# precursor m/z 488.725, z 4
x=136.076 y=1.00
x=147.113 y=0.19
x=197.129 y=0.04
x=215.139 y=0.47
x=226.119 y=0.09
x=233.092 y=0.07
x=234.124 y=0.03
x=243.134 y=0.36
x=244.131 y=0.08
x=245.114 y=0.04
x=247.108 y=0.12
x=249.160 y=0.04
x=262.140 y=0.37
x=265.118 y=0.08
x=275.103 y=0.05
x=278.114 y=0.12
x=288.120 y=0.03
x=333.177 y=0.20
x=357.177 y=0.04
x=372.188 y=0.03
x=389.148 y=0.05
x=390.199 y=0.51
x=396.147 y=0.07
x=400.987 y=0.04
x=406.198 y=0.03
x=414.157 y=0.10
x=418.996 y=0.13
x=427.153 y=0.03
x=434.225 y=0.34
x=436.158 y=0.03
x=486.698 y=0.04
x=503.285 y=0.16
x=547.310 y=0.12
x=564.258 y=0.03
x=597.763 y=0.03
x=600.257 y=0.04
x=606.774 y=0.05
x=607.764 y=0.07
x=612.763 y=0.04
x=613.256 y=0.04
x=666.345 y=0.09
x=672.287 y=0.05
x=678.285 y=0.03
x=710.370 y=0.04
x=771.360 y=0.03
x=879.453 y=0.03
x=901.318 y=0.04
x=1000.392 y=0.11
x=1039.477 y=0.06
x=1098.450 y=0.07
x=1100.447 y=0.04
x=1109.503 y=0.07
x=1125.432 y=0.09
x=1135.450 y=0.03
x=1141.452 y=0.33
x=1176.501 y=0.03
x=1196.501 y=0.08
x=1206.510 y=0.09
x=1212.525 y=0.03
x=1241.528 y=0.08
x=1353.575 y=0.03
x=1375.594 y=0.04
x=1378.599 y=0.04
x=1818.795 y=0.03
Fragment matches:
mz,ion
147.113,y1 +K
390.199,y3 +NE
503.285,y4 +L
357.177,b3 +(+26)-SKD
1206.510,b10
372.188,y3-H2O
Proposed sequence: (+26)-SKDDIFTEEDNELNEK, probability 35%

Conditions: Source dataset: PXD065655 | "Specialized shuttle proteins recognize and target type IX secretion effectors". The sample originates from Flavobacterium johnsoniae. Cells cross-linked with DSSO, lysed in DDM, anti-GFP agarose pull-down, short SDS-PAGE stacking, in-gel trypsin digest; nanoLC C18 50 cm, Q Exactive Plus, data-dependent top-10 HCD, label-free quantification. The sample: strain: CJ1827 (streptomycin-resistant derivative of ATCC 17061); material: cell lysate; medium: Casitone Yeast Extract (CYE); extract: anti-GFP co-immunoprecipitation after DSSO cross-linking. The peptides result from digestion with trypsin. Spectra from Q Exactive Plus. Fragment peaks have been charge-reduced to 1+ wherever their charge could be determined.